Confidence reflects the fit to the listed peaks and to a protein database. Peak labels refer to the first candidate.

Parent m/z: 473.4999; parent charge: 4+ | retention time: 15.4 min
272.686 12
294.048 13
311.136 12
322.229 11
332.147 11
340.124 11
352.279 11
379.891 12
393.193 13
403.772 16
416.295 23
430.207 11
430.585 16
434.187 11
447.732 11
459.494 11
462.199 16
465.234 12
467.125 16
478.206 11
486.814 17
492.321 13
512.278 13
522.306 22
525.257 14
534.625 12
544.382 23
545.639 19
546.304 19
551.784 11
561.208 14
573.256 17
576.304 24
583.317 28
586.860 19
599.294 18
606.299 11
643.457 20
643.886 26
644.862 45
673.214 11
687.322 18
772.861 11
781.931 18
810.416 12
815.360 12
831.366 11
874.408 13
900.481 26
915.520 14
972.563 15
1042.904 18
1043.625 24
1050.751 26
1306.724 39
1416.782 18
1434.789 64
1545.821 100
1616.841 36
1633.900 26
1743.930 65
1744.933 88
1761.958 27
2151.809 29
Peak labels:
- 416.295: y(3) +RLK
- 643.457: y(5) +VK
- 322.229: y(5) 2+
- 1043.625: y(9)
- 522.306: y(9) 2+
- 643.886: y(11) 2+ +DK
- 781.931: y(13) 2+ +EF
- 1633.900: y(14) +A
- 1761.958: y(15) +Q
- 1416.782: y(12)-NH3
- 1545.821: y(13)-NH3
- 1616.841: y(14)-NH3
- 1743.930: y(15)-H2O
- 1744.933: y(15)-NH3
- 311.136: b(3)-H2O
- 831.366: b(7)-NH3
Ranking:
#1 (ac)-SQAEFDKAAEEVKRLK: 90%
Modifications: acetylation on the N-terminus
Elemental formula: C82H135N23O28
Share of listed intensity explained: 39%
Bonds covered: 7 of 15
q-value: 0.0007
Observed mass: 1889.970 Da

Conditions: The sample was sourced from Mus musculus. Prep note: protease digestion skipped. MS/MS acquired on timsTOF Pro.